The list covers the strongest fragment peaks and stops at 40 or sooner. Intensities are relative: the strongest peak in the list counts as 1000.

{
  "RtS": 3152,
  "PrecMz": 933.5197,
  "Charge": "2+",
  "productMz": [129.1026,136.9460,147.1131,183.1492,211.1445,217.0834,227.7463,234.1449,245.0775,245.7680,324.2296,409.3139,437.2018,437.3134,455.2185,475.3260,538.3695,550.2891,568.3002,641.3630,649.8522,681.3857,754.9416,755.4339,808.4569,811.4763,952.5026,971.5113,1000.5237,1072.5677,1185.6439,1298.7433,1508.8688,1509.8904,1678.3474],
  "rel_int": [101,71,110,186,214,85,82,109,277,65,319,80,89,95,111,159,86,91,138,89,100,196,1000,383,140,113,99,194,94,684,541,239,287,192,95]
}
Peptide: EDIPLLITYFADKISK
Match confidence: 99%
Also possible: nothing close
Chemical formula: C88H140N18O26; Precursor mass error: +3.3 ppm; Cleavages seen: 11 of 15; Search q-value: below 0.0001; Protein: Putative two component, sigma54 specific, transcriptional regulator (Celly_0328, F0RHQ4); Location: 317-332; Protein's organism: Cellulophaga lytica
Fragment matches:
129.1026 y1-H2O
147.1131 y1
183.1492 int. IP-CO
211.1445 int. IP
217.0834 a2
234.1449 y2
245.0775 b2
324.2296 int. IPL
437.2018 b4-H2O
437.3134 int. IPLL
455.2185 b4
475.3260 y4
550.2891 b5-H2O
568.3002 b5
641.3630 y11-NH3 2+
681.3857 b6
754.9416 y13 2+
808.4569 y7
811.4763 y14 2+
971.5113 y8
1072.5677 y9
1185.6439 y10
1298.7433 y11
1508.8688 y13

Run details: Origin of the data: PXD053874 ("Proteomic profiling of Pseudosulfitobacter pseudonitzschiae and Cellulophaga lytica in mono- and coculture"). Species listed for the study: Cellulophaga lytica and Pseudosulfitobacter pseudonitzschiae. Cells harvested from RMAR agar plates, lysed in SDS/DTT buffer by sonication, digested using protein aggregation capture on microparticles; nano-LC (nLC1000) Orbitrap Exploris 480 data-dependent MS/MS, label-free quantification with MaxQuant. Sample conditions: material: cells from agar colonies; medium: RMAR agar (1.2% agar). Enzymatic digestion was performed using trypsin. Acquisition details: instrument Orbitrap Exploris 480, fragmentation HCD.